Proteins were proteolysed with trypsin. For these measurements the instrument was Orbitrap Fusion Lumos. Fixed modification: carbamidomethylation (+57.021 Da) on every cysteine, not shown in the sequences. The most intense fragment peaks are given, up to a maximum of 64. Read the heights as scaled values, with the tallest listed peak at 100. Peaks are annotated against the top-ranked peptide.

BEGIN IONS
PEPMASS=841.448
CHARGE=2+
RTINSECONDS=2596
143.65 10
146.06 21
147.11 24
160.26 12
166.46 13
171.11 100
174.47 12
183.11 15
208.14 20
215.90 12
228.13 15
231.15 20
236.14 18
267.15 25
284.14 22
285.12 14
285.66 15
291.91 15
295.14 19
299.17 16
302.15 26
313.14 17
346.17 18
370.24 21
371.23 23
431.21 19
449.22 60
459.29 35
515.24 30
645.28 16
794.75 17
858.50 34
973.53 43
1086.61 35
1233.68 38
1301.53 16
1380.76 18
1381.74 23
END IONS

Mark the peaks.
  146.06 a1
  147.11 y1
  228.13 int(NL)
  267.15 int(FF-28)
  284.14 b2-18
  285.12 b2-17
  295.14 int(FF)
  299.17 int(ANL)
  302.15 b2
  370.24 y3-18
  371.23 y3-17
  431.21 b3-18
  449.22 b3
  459.29 y4
  858.50 y8
  973.53 y9
  1086.61 y10
  1233.68 y11

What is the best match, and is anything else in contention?
[+42.0106]-MKFFIDTANLAQIK
Estimated probability: 98%

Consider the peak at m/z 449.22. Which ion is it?
The ion observed at m/z 449.22 is b3. It represents the first 3 residues (MKF), charge 1+.

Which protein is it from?
Probable transaldolase (tal, A5FB46), residues 1 to 14.

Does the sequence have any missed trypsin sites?
1 skipped, after K2.